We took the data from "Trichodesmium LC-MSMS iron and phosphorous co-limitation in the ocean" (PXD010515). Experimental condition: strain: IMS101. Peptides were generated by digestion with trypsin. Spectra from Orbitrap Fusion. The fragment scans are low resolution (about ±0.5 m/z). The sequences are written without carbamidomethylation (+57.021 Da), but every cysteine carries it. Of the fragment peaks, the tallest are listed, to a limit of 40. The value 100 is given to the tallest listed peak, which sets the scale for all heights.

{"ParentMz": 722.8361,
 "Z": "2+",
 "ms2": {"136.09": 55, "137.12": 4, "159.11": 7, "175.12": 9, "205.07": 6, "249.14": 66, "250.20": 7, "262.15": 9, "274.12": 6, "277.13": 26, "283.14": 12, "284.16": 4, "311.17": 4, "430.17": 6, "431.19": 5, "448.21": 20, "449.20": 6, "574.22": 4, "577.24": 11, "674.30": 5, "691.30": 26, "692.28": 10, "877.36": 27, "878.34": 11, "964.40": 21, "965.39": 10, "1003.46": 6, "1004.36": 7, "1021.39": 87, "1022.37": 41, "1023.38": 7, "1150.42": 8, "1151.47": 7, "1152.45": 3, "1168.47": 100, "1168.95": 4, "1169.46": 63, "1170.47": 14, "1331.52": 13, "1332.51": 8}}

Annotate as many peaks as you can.
136.09 imm(Y), 159.11 imm(W), 175.12 y1, 249.14 a2, 262.15 y2, 277.13 b2, 448.21 y3, 449.20 y3 isotope, 577.24 y4, 674.30 y5-NH3, 691.30 y5, 692.28 y5 isotope, 877.36 y6, 878.34 y6 isotope, 964.40 y7, 965.39 y7 isotope, 1003.46 y8-H2O, 1004.36 y8-NH3, 1021.39 y8, 1022.37 y8 isotope, 1150.42 y9-H2O, 1168.47 y9, 1331.52 y10, 1332.51 y10 isotope

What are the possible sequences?
IYFGSWNEWSR, 0.99

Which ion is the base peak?
The peak at m/z 1168.47 is assigned to y9, which represents the last 9 residues (FGSWNEWSR), charge 1+.